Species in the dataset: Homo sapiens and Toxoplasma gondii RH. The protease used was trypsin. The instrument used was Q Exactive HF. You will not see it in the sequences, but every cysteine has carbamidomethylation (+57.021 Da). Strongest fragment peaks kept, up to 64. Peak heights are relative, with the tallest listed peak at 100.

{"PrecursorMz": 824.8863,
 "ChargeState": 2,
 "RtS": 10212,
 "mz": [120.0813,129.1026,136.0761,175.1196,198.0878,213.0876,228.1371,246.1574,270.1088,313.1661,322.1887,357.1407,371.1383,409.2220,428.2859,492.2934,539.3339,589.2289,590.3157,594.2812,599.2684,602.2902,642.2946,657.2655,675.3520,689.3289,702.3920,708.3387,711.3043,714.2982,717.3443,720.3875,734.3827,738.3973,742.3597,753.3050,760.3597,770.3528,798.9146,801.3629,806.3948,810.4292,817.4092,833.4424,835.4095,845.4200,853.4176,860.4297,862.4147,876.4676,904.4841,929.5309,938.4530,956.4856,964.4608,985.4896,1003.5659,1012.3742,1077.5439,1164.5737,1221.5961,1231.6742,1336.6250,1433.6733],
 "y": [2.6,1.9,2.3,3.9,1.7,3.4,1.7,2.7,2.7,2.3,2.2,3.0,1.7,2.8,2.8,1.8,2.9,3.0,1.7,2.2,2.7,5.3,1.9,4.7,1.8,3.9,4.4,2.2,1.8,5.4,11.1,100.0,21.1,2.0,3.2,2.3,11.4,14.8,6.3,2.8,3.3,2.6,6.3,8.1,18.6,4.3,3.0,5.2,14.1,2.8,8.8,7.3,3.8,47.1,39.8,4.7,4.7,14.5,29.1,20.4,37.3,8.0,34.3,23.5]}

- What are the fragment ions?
  * 720.3875 = y6
* 964.4608 = y8
* 1221.5961 = y11
* 1336.6250 = y12
* 1077.5439 = y9
* 1433.6733 = y13
* 1164.5737 = y10
* 835.4095 = y7
* 717.3443 = y13(2+)
* 817.4092 = y7-18
* 175.1196 = y1
* 213.0876 = int(PD)
* 357.1407 = int(PDGS)
* 599.2684 = int(PDGSLE)
* 270.1088 = int(PDG)
* 120.0813 = imm F
* 322.1887 = y2
* 708.3387 = y13-18(2+)
* 492.2934 = y4
* 198.0878 = b3-18

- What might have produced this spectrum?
  GSAPDGSLEDPMAVFR [0.99]

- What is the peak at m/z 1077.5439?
  The signal at m/z 1077.5439 is annotated y9: the last 9 residues (LEDPMAVFR), charge 1+.

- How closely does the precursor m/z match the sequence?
  m/z (calc) = 824.8854; error = +1.1 ppm.